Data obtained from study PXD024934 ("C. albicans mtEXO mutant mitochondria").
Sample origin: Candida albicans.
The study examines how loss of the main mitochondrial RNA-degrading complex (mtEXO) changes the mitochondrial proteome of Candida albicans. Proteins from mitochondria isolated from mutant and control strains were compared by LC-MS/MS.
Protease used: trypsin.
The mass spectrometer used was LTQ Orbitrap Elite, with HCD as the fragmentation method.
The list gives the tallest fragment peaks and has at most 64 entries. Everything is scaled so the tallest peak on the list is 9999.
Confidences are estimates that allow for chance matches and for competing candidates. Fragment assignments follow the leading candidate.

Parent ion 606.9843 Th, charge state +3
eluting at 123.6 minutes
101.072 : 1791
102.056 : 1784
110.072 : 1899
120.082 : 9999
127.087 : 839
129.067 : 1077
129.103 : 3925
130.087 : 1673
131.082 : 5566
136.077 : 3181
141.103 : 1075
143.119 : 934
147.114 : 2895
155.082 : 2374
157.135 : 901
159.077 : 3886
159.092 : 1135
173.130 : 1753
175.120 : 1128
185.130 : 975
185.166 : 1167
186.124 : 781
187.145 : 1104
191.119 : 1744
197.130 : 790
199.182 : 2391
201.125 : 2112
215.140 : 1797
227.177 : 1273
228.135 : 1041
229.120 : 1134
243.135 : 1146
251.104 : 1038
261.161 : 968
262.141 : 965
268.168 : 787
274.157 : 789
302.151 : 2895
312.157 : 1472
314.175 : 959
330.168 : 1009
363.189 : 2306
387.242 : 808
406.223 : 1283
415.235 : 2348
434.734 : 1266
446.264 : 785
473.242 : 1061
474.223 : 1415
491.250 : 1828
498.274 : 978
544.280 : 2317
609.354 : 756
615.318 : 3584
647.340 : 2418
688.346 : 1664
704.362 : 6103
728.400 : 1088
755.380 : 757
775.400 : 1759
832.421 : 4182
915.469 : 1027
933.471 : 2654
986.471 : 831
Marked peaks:
y1	147.114
y2	262.141
y3	363.189
y4	491.250
y6	647.340
y7	704.362
y8	775.400
y9	832.421
y10	933.471
b2	159.077
y1-H2O	129.103
y1-NH3	130.087
y4-H2O	473.242
y4-NH3	474.223
b8-H2O	755.380
a2	131.082
a3	228.135
internal-PG-CO	127.087
internal-GA	129.067
internal-PG	155.082
internal-AL-CO	157.135
internal-AL	185.130
internal-LT-CO	187.145
internal-LT-H2O	197.130
internal-LT	215.140
internal-LE	243.135
internal-FL	261.161
internal-PGF	302.151
internal-LEA	314.175
internal-PGFL	415.235
internal-PGFLE	544.280
internal-PGFLEA	615.318
imm(Q)	101.072
imm(E)	102.056
imm(F)	120.082
What it could be:
  SAPGFLEALTGAGGVQTDK, almost certain
Calculated mass: 1817.9159 Da
Intensity explained: 69%
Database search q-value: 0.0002
Species: Candida albicans
Neutral mass: 1817.931 Da